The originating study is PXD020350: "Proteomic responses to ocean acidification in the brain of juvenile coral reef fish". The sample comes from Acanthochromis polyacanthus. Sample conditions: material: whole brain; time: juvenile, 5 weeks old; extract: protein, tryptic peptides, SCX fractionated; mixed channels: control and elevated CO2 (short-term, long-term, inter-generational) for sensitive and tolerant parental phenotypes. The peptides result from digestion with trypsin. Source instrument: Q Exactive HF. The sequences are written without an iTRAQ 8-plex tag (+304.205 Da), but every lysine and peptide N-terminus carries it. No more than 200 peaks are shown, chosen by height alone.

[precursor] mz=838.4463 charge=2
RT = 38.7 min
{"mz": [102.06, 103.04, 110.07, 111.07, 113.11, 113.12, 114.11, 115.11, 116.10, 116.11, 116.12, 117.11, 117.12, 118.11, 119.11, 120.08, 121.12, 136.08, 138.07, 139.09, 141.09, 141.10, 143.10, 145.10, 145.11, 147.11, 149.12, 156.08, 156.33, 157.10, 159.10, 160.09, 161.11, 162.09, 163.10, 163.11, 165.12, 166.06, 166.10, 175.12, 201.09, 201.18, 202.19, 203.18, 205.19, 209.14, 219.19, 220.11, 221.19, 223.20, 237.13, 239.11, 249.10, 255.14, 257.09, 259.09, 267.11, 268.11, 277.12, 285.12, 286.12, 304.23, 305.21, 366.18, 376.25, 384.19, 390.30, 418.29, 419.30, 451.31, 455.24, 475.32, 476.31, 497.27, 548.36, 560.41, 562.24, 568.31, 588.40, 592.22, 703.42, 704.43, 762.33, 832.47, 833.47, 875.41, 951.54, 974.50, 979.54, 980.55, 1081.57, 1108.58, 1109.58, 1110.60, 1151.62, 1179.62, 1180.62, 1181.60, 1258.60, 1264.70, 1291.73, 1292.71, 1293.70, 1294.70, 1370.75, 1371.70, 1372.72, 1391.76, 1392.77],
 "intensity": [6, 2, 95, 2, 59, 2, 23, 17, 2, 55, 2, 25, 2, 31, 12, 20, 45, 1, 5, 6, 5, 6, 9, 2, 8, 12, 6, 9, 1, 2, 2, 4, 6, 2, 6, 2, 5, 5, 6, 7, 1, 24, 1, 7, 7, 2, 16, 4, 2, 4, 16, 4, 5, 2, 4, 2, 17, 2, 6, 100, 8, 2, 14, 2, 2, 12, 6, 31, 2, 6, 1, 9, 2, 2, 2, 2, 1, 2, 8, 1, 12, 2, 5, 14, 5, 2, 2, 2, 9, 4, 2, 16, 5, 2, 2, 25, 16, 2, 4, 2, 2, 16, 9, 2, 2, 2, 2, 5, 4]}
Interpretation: IGIDEFEALVHE
Reliability: firm
Modified residues: only the fixed ones
Molecular formula: C69[13C]7H118N17[15N]O24
Precursor error: +0.5 ppm
Share of listed intensity explained: 73%
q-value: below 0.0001
Precursor neutral mass: 1674.878 Da
Stretches of unproven order: H11-E12
Annotation:
ion	m/z
immonium E	102.06
immonium H	110.07
immonium H+i	111.07
reporter	113.11
reporter	113.12
reporter	114.11
reporter	115.11
reporter	116.10
reporter	116.11
reporter	116.12
reporter	117.11
reporter	118.11
reporter	119.11
reporter	121.12
int EA	201.09
int VH-CO	209.14
int VH	237.13
y2-H2O	267.11
y2-H2O+i	268.11
int EF	277.12
y2	285.12
y2+i	286.12
y3-H2O	366.18
y3	384.19
a1	390.30
b1	418.29
b1+i	419.30
b2	475.32
y4	497.27
a3	560.41
y5	568.31
b3	588.40
b4	703.42
b4+i	704.43
b5	832.47
b5+i	833.47
a6	951.54
b6	979.54
b6+i	980.55
b7	1108.58
b7+i	1109.58
a8	1151.62
b8	1179.62
b8+i	1180.62
y11	1258.60
a9	1264.70
b9	1292.71
b9+i	1293.70
b9+2i	1294.70
b10	1391.76
b10+i	1392.77